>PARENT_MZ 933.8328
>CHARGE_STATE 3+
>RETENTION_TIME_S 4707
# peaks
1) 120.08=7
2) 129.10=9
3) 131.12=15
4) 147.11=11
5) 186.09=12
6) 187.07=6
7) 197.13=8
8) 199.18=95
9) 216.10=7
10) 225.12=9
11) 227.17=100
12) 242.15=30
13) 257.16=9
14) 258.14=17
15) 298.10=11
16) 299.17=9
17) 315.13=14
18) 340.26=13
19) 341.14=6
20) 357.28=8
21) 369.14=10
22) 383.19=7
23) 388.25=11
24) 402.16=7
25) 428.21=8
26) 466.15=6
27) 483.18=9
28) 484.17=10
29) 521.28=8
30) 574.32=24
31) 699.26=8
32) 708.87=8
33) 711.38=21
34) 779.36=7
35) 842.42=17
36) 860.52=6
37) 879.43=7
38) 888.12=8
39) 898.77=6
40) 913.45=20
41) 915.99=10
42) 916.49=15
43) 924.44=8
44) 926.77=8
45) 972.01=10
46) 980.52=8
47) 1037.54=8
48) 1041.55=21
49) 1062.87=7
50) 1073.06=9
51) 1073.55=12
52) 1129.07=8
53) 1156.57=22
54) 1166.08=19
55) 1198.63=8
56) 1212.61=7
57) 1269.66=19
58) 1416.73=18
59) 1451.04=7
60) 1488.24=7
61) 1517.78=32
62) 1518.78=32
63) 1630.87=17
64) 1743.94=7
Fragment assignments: 227.17 [b2] | 199.18 [a2] | 1518.78 [y13 isotope] | 1517.78 [y13] | 242.15 [LQ internal] | 574.32 [y5] | 1156.57 [y10] | 1041.55 [y9] | 711.38 [y6] | 913.45 [y8] | 1166.08 [y21++] | 1269.66 [y11] | 1416.73 [y12] | 258.14 [y2-NH3] | 842.42 [y7] | 1630.87 [y14] | 916.49 [y16++ isotope] | 315.13 [QGE internal] | 340.26 [b3] | 1073.55 [y19++ isotope] | 186.09 [QG internal] | 147.11 [y1] | 388.25 [y3] | 915.99 [y16++] | 129.10 [y1-H2O] | 257.16 [y2-H2O] | 299.17 [LQG internal] | 1073.06 [y19++] | 521.28 [y9++] | 1037.54 [y18++] | 1129.07 [y20-NH3++] | 428.21 [LQGE internal] | 708.87 [y12++] | 1743.94 [y15] | 120.08 [imm(F)] | 216.10 [QS internal] | 402.16 [ADQS internal] | 187.07 [GE internal]
Ranking:
  LLLQGEADQSLLTFIDKAMHGELQK via the M+1 peak	0.90
Molecular formula: C124H204N32O39S | Calculated monoisotopic mass: 2797.4684 Da | Bond coverage: 19 of 24 | Protein: DNA-dependent protein kinase catalytic subunit (PRKDC, P78527) | Order taken from the database: G5-E6, D8-Q9, G21-E22, L23-Q24

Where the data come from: The sample was prepared from Homo sapiens. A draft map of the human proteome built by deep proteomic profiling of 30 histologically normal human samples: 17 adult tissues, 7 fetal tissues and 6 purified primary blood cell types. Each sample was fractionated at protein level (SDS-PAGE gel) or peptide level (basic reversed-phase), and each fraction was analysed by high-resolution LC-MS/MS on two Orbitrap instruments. Enzymatic digestion was performed using trypsin. Fragmentation mode: HCD.